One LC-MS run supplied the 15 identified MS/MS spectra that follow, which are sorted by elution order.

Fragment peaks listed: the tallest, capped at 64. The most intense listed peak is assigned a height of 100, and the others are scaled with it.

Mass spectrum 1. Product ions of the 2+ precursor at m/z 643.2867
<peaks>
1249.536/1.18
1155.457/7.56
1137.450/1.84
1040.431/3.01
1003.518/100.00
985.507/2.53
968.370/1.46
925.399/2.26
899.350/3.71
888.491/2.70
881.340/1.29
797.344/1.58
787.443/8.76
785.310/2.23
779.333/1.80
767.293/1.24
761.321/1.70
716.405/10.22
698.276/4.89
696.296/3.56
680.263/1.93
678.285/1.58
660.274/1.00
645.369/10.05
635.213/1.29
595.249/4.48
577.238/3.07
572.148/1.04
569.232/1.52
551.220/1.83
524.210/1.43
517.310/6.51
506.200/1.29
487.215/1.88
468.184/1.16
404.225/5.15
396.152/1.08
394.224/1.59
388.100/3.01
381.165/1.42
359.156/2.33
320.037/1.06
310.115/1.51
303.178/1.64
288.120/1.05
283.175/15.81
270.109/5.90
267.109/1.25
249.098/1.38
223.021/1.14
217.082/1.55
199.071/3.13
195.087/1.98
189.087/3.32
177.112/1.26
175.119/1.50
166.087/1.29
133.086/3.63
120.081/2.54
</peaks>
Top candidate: EHEQATTQDNL
Estimated confidence: fairly confident
Observed mass: 1284.559 Da; Order not fixed by the main ion series: E1-H2, N10-L11
Peak labels:
b2-H2O	249.098
b2	267.109
b3	396.152
b4-H2O	506.200
b4	524.210
b10-NH3^2	569.232
b5-H2O	577.238
b5	595.249
b6-H2O	678.285
b6	696.296
b7-H2O	779.333
b7	797.344
b8	925.399
b9	1040.431
b10-NH3	1137.450

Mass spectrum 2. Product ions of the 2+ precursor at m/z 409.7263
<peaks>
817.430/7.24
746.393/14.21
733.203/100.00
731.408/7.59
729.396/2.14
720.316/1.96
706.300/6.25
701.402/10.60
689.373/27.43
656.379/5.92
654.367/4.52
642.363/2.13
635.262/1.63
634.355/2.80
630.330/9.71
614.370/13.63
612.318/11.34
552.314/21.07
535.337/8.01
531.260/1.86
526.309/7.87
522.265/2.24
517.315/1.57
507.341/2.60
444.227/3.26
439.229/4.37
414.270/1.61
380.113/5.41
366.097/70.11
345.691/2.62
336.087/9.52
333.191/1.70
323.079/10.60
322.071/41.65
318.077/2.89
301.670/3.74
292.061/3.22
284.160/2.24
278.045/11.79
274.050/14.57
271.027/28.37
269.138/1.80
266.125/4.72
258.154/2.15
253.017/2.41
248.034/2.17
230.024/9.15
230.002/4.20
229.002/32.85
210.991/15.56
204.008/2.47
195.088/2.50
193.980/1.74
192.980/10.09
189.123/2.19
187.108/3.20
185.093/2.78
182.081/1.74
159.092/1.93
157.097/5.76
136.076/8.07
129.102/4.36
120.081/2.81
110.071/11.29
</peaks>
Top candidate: SPMKSVVA
Estimated confidence: fairly confident
Observed mass: 817.438 Da; Order not fixed by the main ion series: M3-K4
Peak labels:
a2	157.097
b2	185.093
y2	189.123
b4	444.227
b5	531.260
b6-H2O	612.318
b6	630.330
y6	634.355
a7	701.402
b7	729.396
y7	731.408

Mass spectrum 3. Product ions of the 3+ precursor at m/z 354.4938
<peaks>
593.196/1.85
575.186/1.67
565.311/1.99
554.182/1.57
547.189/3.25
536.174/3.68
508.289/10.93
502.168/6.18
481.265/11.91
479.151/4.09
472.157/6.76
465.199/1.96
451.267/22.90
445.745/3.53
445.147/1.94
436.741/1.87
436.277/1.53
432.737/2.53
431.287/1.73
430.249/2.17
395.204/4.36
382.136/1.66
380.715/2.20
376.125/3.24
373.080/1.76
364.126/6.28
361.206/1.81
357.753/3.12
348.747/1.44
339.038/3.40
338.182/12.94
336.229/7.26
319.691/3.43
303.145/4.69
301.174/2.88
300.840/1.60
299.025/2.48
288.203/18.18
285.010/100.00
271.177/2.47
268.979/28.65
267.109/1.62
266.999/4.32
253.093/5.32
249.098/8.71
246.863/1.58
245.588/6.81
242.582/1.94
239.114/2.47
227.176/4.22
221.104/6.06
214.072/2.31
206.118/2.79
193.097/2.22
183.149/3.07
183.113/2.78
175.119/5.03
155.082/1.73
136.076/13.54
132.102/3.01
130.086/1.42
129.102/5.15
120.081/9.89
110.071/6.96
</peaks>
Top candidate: EHDDGGYRI
Estimated confidence: confident
Observed mass: 1060.460 Da; Order not fixed by the main ion series: E1-H2
Peak labels:
immonium H	110.071
y1	132.102
immonium Y	136.076
a2	239.114
b2-H2O	249.098
b2	267.109
y2-NH3	271.177
y2	288.203
b3-H2O	364.126
b3	382.136
y3	451.267
b4-H2O	479.151
y4	508.289
b5-H2O	536.174
b5	554.182
y5	565.311
b6-H2O	593.196

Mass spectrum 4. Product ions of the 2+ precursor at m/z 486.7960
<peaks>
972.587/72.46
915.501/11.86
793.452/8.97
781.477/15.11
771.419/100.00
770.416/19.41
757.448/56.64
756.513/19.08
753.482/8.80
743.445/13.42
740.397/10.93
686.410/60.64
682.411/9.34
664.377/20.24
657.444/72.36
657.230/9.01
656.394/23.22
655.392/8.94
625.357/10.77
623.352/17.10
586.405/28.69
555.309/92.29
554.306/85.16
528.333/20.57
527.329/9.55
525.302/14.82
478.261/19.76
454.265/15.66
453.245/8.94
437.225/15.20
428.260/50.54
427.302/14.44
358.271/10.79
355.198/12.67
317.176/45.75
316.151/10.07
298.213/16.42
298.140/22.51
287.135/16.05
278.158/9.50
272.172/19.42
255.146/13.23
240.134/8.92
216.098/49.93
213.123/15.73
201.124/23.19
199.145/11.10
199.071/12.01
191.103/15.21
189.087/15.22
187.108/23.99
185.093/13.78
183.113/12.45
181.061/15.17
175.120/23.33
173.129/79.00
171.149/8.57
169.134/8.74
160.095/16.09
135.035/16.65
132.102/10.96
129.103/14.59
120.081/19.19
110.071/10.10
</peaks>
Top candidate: DTVAAVLKR
Estimated confidence: fairly confident
Observed mass: 971.577 Da; Order not fixed by the main ion series: D1-T2, A5-K8
Peak labels:
y1	175.120
a2	189.087
b2-H2O	199.071
b3-H2O	298.140
b3	316.151
y5	586.405
y6	657.444
y7	756.513
parent	972.587

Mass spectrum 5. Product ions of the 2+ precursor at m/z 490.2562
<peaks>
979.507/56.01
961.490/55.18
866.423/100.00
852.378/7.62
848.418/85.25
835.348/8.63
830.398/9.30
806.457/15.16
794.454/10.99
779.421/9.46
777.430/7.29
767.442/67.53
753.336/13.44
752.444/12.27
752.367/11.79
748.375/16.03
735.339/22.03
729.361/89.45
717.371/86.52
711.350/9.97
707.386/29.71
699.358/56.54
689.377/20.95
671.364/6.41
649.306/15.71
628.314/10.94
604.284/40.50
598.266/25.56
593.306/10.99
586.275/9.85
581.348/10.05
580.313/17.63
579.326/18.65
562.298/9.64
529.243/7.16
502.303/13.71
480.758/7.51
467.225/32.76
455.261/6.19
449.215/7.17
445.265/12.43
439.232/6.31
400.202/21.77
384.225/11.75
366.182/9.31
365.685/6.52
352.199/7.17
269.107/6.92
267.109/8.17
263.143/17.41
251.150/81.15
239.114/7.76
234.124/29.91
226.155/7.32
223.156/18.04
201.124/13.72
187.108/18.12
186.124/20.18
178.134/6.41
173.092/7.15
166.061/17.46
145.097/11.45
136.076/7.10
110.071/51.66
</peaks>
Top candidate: IHTVEHMI
Estimated confidence: confident
Observed mass: 978.498 Da; Order not fixed by the main ion series: none
Peak labels:
immonium H	110.071
TV internal	201.124
a2	223.156
HT internal	239.114
b2	251.150
y2	263.143
EH internal	267.109
HM internal	269.107
b3	352.199
y3	400.202
HTVE internal	467.225
y4	529.243
b5-H2O	562.298
b5	580.313
y5	628.314
a6	689.377
b6-H2O	699.358
y6-H2O	711.350
b6	717.371
y6	729.361
b7-H2O	830.398
b7	848.418
y7	866.423
parent	979.507

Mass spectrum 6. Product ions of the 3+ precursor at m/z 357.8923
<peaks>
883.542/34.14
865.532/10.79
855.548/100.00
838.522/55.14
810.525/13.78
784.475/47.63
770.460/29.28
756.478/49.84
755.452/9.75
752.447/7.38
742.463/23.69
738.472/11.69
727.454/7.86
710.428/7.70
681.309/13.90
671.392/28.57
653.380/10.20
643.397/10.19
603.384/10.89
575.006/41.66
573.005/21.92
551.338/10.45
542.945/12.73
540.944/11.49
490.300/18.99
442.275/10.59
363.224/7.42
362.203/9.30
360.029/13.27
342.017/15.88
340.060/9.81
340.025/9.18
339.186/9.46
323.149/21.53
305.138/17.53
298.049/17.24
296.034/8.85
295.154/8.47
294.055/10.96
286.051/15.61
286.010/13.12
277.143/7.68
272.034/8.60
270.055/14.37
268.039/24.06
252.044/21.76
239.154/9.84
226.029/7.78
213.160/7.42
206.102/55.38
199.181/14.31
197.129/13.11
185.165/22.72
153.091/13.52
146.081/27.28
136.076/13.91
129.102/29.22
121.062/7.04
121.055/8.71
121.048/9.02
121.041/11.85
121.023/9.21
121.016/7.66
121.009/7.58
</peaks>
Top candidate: KPMKSVLVVA
Estimated confidence: fairly confident
Observed mass: 1070.655 Da; Order not fixed by the main ion series: K1-V6, V9-A10
Peak labels:
b3-H2O	339.186
b8^2	442.275
a6	643.397
b6-H2O	653.380
b6	671.392
a7	756.478
b7	784.475
a8	855.548
b8-H2O	865.532
b8	883.542

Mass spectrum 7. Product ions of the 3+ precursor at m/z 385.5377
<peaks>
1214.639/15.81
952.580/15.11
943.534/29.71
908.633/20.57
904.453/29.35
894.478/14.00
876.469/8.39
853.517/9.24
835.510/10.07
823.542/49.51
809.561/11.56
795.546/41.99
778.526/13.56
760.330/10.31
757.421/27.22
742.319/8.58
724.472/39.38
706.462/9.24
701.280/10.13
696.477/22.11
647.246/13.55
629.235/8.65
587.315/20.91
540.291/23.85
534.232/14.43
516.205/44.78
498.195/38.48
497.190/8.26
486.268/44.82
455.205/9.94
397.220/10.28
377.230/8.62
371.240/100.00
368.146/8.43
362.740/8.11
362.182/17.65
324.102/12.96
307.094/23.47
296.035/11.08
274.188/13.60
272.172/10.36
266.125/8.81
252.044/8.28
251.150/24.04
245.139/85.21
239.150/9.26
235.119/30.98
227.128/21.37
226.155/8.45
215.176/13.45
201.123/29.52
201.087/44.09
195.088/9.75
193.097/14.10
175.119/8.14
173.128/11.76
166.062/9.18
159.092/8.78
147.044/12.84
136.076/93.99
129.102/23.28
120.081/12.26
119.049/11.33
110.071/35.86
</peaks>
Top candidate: YPHGITDVRP
Estimated confidence: confident
Observed mass: 1153.591 Da; Order not fixed by the main ion series: Y1-P2, R9-P10
Peak labels:
immonium H	110.071
immonium Y	136.076
y2	272.172
y3	371.240
b4	455.205
y4	486.268
y5	587.315
y7	757.421
y8-H2O	876.469
y8	894.478

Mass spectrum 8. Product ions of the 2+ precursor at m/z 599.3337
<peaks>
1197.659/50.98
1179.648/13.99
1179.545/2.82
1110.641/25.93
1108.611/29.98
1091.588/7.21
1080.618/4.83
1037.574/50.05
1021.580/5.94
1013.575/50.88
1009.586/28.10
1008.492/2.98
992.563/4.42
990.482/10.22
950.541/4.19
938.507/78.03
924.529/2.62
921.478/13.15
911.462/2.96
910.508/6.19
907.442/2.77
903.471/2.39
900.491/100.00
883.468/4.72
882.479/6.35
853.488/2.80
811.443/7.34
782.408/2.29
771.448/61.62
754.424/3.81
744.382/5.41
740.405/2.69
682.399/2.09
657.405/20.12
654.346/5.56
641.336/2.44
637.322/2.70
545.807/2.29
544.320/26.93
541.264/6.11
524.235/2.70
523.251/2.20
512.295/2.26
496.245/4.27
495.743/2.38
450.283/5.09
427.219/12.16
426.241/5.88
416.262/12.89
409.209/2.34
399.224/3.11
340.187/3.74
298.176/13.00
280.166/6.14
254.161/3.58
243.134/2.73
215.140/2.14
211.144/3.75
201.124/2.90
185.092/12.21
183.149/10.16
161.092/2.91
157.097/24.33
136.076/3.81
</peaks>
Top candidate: SPIENIQRVAA
Estimated confidence: confident
Observed mass: 1196.653 Da; Order not fixed by the main ion series: S1-P2
Peak labels:
a2	157.097
y2	161.092
PI-CO internal	183.149
b2	185.092
PI internal	211.144
IE-CO internal	215.140
IE internal	243.134
b3-H2O	280.166
b3	298.176
PIE internal	340.187
a4	399.224
b4-H2O	409.209
y4	416.262
b4	427.219
NIQR internal	512.295
b5-H2O	523.251
b5-NH3	524.235
b5	541.264
y5	544.320
b10-H2O^2	545.807
b6-NH3	637.322
b6	654.346
y6	657.405
y7-NH3	754.424
y7	771.448
b7	782.408
y8-H2O	882.479
y8-NH3	883.468
y8	900.491
a8	910.508
b8-NH3	921.478
b8	938.507
a9	1009.586
y9	1013.575
b9	1037.574
a10	1080.618
b10-NH3	1091.588
b10	1108.611
parent	1197.659

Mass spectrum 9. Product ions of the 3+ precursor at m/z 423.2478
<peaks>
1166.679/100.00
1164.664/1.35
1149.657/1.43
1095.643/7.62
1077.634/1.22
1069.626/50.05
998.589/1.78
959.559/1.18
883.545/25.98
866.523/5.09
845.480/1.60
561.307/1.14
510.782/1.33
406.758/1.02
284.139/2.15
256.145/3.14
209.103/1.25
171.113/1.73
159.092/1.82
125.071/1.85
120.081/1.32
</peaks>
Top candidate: TPWPRGRLLTA
Estimated confidence: fairly confident
Observed mass: 1266.722 Da; Order not fixed by the main ion series: P4-L9, T10-A11
Peak labels:
immonium W	159.092
a2	171.113
PW-CO internal	256.145
PW internal	284.139
y8-NH3	866.523
y8	883.545
y9	1069.626
b9	1077.634
y10-NH3	1149.657
y10	1166.679

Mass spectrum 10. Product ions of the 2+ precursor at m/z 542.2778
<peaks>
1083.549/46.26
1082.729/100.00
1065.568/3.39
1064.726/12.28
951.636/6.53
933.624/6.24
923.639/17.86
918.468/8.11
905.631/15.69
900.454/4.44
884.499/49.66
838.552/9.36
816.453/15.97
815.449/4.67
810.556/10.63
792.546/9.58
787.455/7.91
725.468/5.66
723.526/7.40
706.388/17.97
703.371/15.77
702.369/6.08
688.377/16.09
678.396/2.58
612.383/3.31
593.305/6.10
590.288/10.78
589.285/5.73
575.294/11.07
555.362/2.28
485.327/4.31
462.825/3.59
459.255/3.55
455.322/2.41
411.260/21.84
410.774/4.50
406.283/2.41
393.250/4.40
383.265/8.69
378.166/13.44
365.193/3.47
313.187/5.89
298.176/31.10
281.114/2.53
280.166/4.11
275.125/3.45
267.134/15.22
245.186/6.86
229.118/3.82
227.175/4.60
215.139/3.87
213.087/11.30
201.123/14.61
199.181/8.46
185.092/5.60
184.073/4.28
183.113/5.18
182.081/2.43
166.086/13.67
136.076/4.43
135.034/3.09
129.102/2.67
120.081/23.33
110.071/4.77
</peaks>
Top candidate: EVIHNLPDF
Estimated confidence: confident
Observed mass: 1082.541 Da; Order not fixed by the main ion series: E1-V2, I3-N5
Peak labels:
immonium H	110.071
immonium F	120.081
y1	166.086
a2	201.123
b2	229.118
y2	281.114
IHN internal	365.193
y3	378.166
b5-H2O	575.294
b5	593.305
a6	678.396
b6-H2O	688.377
b6	706.388
b8-H2O	900.454
b8	918.468
parent	1083.549

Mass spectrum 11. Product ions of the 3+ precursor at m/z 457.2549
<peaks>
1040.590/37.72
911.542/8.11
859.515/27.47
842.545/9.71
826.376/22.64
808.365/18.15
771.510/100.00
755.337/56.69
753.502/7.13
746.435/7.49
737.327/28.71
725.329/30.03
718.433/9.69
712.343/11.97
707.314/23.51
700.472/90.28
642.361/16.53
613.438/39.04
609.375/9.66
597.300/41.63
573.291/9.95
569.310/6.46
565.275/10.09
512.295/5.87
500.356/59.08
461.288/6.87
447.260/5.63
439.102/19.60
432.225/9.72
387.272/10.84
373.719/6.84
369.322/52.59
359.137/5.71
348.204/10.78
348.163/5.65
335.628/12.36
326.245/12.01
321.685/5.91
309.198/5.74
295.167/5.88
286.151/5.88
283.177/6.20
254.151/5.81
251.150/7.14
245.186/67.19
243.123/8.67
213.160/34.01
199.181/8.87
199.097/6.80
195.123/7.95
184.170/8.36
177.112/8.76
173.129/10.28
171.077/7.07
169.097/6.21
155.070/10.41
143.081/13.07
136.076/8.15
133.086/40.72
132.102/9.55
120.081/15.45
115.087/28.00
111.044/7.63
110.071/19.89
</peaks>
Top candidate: ESIERLPLHLY
Estimated confidence: fairly confident
Observed mass: 1368.743 Da; Order not fixed by the main ion series: E1-I3, R5-L6, P7-L8, L10-Y11
Peak labels:
immonium H	110.071
immonium Y	136.076
y2	295.167
y5^2	321.685
y3	432.225
b5-H2O	597.300
y5	642.361
y7	911.542
y8	1040.590

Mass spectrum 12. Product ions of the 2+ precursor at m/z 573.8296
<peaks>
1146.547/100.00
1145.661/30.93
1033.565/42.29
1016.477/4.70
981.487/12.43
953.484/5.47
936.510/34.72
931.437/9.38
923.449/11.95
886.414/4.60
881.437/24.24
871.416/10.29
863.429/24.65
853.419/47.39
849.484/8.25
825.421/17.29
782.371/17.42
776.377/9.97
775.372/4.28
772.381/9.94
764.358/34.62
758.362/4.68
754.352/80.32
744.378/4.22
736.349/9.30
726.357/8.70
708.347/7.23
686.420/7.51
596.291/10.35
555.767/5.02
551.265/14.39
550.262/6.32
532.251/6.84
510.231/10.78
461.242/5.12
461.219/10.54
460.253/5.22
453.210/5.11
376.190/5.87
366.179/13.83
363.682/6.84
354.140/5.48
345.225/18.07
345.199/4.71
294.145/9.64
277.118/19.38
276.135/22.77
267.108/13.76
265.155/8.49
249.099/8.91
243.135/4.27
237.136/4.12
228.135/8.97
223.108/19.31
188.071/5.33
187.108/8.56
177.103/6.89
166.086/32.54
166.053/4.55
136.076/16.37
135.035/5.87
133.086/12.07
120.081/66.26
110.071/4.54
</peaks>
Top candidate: LPSYIIDVRA
Estimated confidence: fairly confident
Observed mass: 1145.645 Da; Order not fixed by the main ion series: V8-A10
Peak labels:
immonium Y	136.076
y3	345.225
y4	460.253
b4	461.242
y6	686.420
y7	849.484
y8	936.510
y9	1033.565

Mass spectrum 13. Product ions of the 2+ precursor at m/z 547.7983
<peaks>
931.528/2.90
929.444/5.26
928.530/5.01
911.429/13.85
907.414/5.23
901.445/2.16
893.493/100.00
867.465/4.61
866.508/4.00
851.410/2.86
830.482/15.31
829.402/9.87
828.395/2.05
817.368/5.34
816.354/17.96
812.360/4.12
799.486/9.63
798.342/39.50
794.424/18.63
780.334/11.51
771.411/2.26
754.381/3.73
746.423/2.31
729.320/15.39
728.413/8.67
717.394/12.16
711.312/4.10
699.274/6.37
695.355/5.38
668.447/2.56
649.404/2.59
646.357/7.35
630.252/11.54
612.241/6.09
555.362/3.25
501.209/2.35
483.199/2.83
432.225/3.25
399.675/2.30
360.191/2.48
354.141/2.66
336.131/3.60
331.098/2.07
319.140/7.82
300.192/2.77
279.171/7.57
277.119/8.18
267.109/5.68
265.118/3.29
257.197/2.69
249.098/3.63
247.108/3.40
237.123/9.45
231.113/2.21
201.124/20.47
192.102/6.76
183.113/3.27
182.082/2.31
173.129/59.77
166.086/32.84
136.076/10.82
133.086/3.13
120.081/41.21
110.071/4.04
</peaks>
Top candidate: YTIATILHY
Estimated confidence: fairly confident
Observed mass: 1093.582 Da; Order not fixed by the main ion series: T5-I6
Peak labels:
immonium H	110.071
immonium Y	136.076
y1	182.082
a2	237.123
b2-H2O	247.108
b2	265.118
y2	319.140
b3-H2O	360.191
y3	432.225
y5	646.357
y6	717.394
y7	830.482
y8	931.528
Probably mixed in: TVVVRIMEF, charge 2, m/z 547.31; its peaks: y1 166.086, b2 201.124, b3 300.192, b5 555.362, b6 668.447, y5 695.355, y6 794.424, b7 799.486, y7 893.493, b8 928.530

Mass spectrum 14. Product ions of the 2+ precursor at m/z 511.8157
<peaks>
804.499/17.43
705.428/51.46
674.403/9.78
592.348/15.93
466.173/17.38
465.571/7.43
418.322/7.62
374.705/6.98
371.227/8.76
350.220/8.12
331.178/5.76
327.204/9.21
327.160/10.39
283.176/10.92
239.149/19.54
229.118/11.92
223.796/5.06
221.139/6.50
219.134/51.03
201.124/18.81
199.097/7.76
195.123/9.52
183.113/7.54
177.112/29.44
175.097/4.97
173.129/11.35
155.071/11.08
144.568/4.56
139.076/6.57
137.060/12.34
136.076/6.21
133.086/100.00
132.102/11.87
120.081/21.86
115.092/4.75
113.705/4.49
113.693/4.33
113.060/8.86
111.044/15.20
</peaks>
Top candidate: LHVLEIVSL
Estimated confidence: confident
Observed mass: 1021.617 Da; Order not fixed by the main ion series: L1-V3, L4-E5
Peak labels:
y1	132.102
y2-H2O	201.124
y2	219.134
b3	350.220
b5	592.348
b6	705.428
b7	804.499

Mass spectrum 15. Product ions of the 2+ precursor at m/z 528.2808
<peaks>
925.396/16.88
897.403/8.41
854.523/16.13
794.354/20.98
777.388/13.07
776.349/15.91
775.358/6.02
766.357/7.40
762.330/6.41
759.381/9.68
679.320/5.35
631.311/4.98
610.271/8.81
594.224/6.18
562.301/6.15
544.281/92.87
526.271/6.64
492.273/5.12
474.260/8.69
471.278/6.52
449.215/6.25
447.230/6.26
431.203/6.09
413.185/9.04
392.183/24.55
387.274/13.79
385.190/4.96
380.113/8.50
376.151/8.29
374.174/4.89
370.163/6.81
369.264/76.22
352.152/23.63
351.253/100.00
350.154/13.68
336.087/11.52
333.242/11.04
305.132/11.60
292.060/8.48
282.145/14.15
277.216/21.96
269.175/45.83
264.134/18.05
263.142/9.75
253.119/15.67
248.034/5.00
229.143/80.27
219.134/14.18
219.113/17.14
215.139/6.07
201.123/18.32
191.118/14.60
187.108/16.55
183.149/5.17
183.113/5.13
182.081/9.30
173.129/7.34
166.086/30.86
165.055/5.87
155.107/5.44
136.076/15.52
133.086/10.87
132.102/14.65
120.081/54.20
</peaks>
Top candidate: [Gln->pyro-Glu]-QHVTISQLF
Estimated confidence: fairly confident
Observed mass: 1054.547 Da; Order not fixed by the main ion series: Q1-T4, S6-Q7
Peak labels:
immonium F	120.081
y1	166.086
b4-H2O	431.203
b4	449.215
b5-H2O	544.281
b5	562.301
b6-H2O	631.311
b7-H2O	759.381
b7	777.388

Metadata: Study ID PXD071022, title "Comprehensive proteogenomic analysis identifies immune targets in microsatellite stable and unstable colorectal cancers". Sample from Homo sapiens. Sample conditions: material: primary tumor tissue (colon); clinical group: colorectal adenocarcinoma; extract: HLA class I peptides (W6/32 immunoprecipitation). The peptides were analyzed without enzymatic digestion. The peptides were measured on Orbitrap Ascend.